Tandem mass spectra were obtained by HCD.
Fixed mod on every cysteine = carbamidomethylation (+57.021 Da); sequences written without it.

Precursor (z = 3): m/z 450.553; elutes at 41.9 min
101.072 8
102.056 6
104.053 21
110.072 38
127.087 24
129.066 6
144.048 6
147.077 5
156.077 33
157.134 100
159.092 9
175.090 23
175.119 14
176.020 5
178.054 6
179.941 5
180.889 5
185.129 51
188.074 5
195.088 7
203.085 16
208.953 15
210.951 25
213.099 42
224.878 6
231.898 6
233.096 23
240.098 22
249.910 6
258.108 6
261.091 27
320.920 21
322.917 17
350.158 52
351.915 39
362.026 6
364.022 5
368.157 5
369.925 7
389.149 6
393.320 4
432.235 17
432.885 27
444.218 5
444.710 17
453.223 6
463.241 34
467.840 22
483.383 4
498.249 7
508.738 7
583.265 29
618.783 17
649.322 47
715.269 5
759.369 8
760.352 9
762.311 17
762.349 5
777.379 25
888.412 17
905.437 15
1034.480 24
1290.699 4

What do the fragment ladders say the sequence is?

The precursor ion at m/z 450.553 carries charge 3+, so its neutral mass is 1348.637 Da.

For the y series, read from the C-terminus and start from water plus a proton (19.018):
y1 156.077: +137.059 = H
y2 213.099: +57.022 = G
y3 350.158: +137.059 = H
y4 463.241: +113.083 = L/I
y5 649.322: +186.081 = W
y6 777.379: +128.057 = Q
y7 905.437: +128.058 = Q
y8 1034.480: +129.043 = E
What remains between the final y ion and the whole peptide (MH+)? 315.16 = an unread stretch

Reading, N- to C-terminus: [315.16]EQQWLHGH (unresolved stretches are given as masses). Each L may be isoleucine.

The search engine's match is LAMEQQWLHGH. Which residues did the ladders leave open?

LAM accounts for the 315.16 gap (calc. 315.162).
The peptide's calculated mass is 1348.635 Da.

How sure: 99%
What each peak is:
157.134 → a(2)
350.158 → y(3)
185.129 → b(2)
649.322 → y(5)
213.099 → y(2)
110.072 → immonium H
463.241 → y(4)
156.077 → y(1)
583.265 → y(9)++
261.091 → int(ME)
777.379 → y(6)
1034.480 → y(8)
233.096 → int(ME-CO)
175.090 → int(AM-CO)
240.098 → int(EQ-H2O)
104.053 → immonium M
444.710 → y(7)-NH3++
888.412 → y(7)-NH3
618.783 → y(10)++
203.085 → int(AM)
905.437 → y(7)
760.352 → y(6)-NH3
159.092 → immonium W
101.072 → immonium Q
508.738 → y(8)-H2O++
195.088 → y(2)-H2O
389.149 → int(MEQ)
258.108 → int(EQ)
102.056 → immonium E
453.223 → y(7)++